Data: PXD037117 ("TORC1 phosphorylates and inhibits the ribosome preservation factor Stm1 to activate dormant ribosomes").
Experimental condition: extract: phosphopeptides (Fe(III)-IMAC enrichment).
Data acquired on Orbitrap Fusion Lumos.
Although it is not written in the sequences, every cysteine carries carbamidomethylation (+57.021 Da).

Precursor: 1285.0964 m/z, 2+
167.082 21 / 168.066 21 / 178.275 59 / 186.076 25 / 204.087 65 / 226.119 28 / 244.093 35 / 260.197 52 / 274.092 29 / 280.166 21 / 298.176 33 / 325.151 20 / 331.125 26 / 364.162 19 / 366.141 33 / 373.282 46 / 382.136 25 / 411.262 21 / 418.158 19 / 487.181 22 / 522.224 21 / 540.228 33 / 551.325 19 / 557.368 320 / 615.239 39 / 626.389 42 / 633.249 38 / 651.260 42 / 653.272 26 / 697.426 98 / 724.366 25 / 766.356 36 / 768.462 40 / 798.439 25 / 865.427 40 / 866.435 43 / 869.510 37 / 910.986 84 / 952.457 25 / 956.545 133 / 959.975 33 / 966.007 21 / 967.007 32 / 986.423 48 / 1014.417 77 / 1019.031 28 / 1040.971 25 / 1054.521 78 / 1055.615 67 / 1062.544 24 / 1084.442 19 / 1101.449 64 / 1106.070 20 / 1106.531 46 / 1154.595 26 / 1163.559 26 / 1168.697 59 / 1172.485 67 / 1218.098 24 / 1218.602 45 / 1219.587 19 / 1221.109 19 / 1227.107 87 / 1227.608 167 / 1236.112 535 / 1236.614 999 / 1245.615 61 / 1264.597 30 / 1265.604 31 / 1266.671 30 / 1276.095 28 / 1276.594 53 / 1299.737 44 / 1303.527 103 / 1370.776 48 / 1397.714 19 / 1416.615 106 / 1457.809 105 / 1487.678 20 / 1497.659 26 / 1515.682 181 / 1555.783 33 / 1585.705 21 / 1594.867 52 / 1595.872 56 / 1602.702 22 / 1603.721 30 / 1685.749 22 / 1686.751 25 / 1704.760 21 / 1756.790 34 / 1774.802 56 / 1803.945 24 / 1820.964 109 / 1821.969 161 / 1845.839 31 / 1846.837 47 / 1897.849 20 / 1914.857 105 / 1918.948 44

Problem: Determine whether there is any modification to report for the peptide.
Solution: Reportable modification: yes; phosphorylation on S20.

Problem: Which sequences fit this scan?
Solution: SSSSSSQPEHSAMLVSTAAS[Phospho]PSLIK
Match confidence: confident, 99%
Alternatives: none

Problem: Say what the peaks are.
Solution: y2 = 260.20 | y3 = 373.28 | y5 = 557.37 | y6 = 724.37 | y8 = 866.44 | y10 = 1054.52 | y12 = 1266.67 | y13 = 1397.71 | y15 = 1555.78 | y18 = 1918.95 | y18++ = 959.98 | b7 = 651.26 | b10 = 1014.42 | b11 = 1101.45 | b12 = 1172.49 | b13 = 1303.53 | b14 = 1416.62 | b15 = 1515.68 | b16 = 1602.70 | b18 = 1774.80 | b19 = 1845.84 | y6-H3PO4 = 626.39 | y7-H3PO4 = 697.43 | y8-H3PO4 = 768.46 | y9-H3PO4 = 869.51 | y10-H3PO4 = 956.55 | y11-H3PO4 = 1055.62 | y12-H3PO4 = 1168.70 | y13-H3PO4 = 1299.74 | y14-H3PO4 = 1370.78 | y15-H3PO4 = 1457.81 | y16-H3PO4 = 1594.87 | y18-H3PO4 = 1820.96 | y18-H3PO4++ = 910.99 | b3-H2O = 244.09 | b4-H2O = 331.13 | b5-H2O = 418.16 | b7-H2O = 633.25 | b15-H2O = 1497.66 | b17-H2O = 1685.75 | b18-H2O = 1756.79 | b20-H3PO4 = 1914.86 | a10 = 986.42 | a15 = 1487.68 | precursor-H3PO4++ = 1236.11 | precursor-H2O++ = 1276.10 | precursor-NH3++ = 1276.59 | internal-QP = 226.12 | internal-PSL-H2O = 280.17 | internal-PSL = 298.18 | internal-PEH = 364.16 | internal-PSLI = 411.26 | internal-PEHSAM = 653.27 | precursor-H3PO4++ isotope = 1236.61 | y16-H3PO4 isotope = 1595.87 | b16 isotope = 1603.72 | b17-H2O isotope = 1686.75 | y18-H3PO4 isotope = 1821.97 | b19 isotope = 1846.84

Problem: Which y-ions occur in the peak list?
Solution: y2, y3, y5, y6, y8, y10, y12, y13, y15 and y18.